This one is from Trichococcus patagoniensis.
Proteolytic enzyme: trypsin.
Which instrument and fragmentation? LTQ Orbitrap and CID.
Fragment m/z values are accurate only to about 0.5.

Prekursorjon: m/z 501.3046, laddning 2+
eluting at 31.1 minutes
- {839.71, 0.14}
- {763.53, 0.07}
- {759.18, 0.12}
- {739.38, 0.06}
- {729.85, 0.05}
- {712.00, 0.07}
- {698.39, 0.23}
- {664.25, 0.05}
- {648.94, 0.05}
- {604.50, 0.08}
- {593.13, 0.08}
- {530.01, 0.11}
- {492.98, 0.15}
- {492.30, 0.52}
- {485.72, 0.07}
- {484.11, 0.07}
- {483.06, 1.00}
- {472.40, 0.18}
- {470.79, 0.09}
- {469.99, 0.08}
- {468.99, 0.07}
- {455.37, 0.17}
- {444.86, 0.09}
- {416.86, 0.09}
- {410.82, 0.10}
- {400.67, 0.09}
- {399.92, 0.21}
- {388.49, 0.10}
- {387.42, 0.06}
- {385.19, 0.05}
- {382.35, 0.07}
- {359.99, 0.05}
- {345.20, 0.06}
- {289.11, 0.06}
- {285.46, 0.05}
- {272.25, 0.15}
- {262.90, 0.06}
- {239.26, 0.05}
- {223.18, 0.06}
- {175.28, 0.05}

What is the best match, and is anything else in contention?
TTTLLSIPR
Probability: 0.99
Not ruled out: none

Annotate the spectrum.
y2	272.25
y3	385.19
y7²⁺	400.67
y4	472.40
precursor-H2O²⁺	492.30
y6	698.39

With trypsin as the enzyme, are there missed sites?
None.

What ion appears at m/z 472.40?
Assignment for m/z 472.40: y4, i.e. the last 4 residues (SIPR), charge 1+.